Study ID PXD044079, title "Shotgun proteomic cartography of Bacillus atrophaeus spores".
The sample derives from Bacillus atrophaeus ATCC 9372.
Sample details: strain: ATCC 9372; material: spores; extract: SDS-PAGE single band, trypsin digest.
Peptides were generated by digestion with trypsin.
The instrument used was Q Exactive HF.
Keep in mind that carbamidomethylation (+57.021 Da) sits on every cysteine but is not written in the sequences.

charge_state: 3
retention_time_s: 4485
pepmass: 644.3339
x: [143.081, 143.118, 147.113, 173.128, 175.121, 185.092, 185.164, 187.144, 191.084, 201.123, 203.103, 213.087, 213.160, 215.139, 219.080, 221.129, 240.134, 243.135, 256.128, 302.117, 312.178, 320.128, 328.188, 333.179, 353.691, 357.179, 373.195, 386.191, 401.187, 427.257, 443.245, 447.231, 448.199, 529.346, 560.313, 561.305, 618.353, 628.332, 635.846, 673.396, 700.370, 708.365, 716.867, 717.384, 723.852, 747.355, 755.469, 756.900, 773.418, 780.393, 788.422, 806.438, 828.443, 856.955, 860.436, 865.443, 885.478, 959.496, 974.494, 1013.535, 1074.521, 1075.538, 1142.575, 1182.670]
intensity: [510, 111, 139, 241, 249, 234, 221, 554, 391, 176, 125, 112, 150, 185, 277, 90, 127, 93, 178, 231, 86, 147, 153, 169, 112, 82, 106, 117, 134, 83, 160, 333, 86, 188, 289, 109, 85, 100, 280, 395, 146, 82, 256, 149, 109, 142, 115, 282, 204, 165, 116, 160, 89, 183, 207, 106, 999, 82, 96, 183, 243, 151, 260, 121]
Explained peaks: 173.128 (internal-TV-CO) | 175.121 (y1) | 185.092 (internal-PD-CO) | 185.164 (internal-VL-CO) | 191.084 (a2) | 201.123 (internal-TV) | 213.087 (internal-PD) | 213.160 (internal-VL) | 215.139 (internal-LE-CO) | 219.080 (b2) | 243.135 (internal-LE) | 302.117 (b3-H2O) | 320.128 (b3) | 401.187 (b4-H2O) | 443.245 (y8²⁺) | 447.231 (y4) | 560.313 (y5) | 635.846 (y11²⁺) | 673.396 (y6) | 700.370 (y12²⁺) | 756.900 (y13²⁺) | 788.422 (y7) | 806.438 (y14²⁺) | 856.955 (y15²⁺) | 885.478 (y8) | 1013.535 (y9) | 1142.575 (y10)
Interpretation: SMTVLEKEQPDLINASR
Chance of being right: 0.99
Runners-up: none in contention
PTMs: none | Formula: C81H139N23O29S | Monoisotopic mass: 1929.9830 Da | Share of listed intensity explained: 54% | Bond coverage: 13 of 16 | Source protein: Signal recognition particle protein (ffh, A0ABN3Z955) | Position in protein: 382-398 | Organism: Bacillus atrophaeus | Observed mass: 1929.980 Da | Residues whose order the peaks leave open: S1-M2, N14-S16